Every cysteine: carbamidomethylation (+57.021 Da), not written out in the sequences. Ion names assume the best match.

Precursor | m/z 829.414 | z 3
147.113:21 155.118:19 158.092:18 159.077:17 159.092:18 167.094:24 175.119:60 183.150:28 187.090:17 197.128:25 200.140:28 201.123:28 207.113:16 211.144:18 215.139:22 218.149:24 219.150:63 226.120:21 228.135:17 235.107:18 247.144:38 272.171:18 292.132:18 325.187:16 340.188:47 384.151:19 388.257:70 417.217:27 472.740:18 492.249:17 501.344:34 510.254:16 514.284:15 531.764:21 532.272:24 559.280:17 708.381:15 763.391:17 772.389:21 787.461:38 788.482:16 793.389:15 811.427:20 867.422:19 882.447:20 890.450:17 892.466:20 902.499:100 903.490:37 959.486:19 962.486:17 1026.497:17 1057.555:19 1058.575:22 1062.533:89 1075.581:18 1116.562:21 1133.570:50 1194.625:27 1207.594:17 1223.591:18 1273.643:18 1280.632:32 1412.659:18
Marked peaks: y1+ = 147.113 | y2+ = 218.149 | y4+ = 388.257 | y5+ = 501.344 | y8+ = 787.461 | y9+ = 902.499 | y10+ = 1062.533 | y10++ = 531.764 | y11+ = 1133.570 | y12+ = 1280.632 | y19++ = 1026.497 | b2+ = 247.144 | b5+ = 532.272 | b9+ = 962.486 | b10+ = 1075.581 | y2-H2O+ = 200.140 | y2-NH3+ = 201.123 | b4-H2O+ = 417.217 | b10-H2O+ = 1057.555 | a2+ = 219.150 | int GT = 159.077 | int PI-CO = 183.150 | int TL-H2O = 197.128 | int FS-CO = 207.113 | int PI = 211.144 | int TL = 215.139 | int FS = 235.107 | int PIE = 340.188
Best hit: VFSTPIESTLMFACN[Deamidated]GTQIGLAK (confidence 99%)
Modifications: deamidation on N15
Formula: C110H176N26O35S2
Theoretical neutral mass: 2485.2233 Da
Intensity explained: 57%
Backbone bonds with an ion: 14 of 22
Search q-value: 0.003
Observed mass: 2485.220 Da
Order not shown by the fragments: V1-F2, S3-T4, I6-T9, G16-Q18, G20-L21

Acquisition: Sample source (organism): Arabidopsis thaliana. The study determines the structure and flexibility of the plant TPLATE endocytic complex by integrative structural approaches including crosslinking mass spectrometry. The sample was digested using trypsin.